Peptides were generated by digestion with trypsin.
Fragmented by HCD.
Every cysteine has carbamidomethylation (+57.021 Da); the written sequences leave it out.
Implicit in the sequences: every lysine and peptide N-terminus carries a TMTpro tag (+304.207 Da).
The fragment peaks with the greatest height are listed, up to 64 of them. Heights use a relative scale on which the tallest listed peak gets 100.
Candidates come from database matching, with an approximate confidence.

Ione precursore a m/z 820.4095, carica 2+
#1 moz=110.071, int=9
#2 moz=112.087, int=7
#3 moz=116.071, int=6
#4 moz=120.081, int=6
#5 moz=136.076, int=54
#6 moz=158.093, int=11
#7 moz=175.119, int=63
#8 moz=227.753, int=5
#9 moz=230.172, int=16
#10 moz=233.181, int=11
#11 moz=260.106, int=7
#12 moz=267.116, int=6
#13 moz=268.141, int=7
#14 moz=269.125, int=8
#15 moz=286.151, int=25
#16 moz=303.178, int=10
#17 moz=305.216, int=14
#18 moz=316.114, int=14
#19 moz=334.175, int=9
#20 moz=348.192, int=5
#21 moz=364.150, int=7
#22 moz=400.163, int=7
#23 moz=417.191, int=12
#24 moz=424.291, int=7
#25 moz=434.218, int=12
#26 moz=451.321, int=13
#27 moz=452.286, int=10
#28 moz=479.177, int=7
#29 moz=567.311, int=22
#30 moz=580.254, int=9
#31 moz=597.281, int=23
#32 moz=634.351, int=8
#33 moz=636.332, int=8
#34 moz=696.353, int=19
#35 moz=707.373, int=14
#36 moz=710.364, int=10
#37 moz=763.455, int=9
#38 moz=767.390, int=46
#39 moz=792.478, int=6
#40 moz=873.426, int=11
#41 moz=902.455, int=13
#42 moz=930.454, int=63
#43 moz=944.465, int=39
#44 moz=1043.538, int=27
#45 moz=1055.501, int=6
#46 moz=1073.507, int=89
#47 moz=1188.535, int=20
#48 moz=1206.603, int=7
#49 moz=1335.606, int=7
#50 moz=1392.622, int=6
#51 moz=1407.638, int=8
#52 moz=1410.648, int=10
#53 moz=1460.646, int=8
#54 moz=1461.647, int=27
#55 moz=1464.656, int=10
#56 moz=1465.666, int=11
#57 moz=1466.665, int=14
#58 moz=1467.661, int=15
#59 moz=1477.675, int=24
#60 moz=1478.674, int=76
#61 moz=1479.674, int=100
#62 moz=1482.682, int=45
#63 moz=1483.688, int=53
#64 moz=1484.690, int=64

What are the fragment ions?
175.119 = y1 +R | 303.178 = y2 +Q | 434.218 = y3 +M | 597.281 = y4 +Y | 710.364 = y5 +I | 873.426 = y6 +Y | 944.465 = y7 +A | 1073.507 = y8 +E | 1188.535 = y9 +D | 452.286 = b1 +F | 567.311 = b2 +D | 696.353 = b3 +E | 767.390 = b4 +A | 930.454 = b5 +Y | 1043.538 = b6 +I | 1206.603 = b7 +Y | 158.093 = y1-NH3 | 286.151 = y2-NH3 | 417.191 = y3-NH3 | 580.254 = y4-NH3 | 1055.501 = y8-H2O | 424.291 = a1 | 902.455 = a5 | 260.106 = internal MQ | 316.114 = internal DEA | 348.192 = internal AYI | 364.150 = internal EAY | 479.177 = internal DEAY | 112.087 = Imm-R-NH3 | 120.081 = Imm-F | 136.076 = Imm-Y | 305.216 = cleaved tag

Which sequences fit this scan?
FDEAYIYMQR
How sure: firm, 99%

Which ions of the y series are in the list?
y1, y2, y3, y4, y5, y6, y7, y8 and y9.

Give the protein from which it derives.
Tetratricopeptide repeat protein 19, mitochondrial (TTC19, Q6DKK2), residues 295 to 304.

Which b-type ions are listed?
b1, b2, b3, b4, b5, b6 and b7.

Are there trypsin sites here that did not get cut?
No.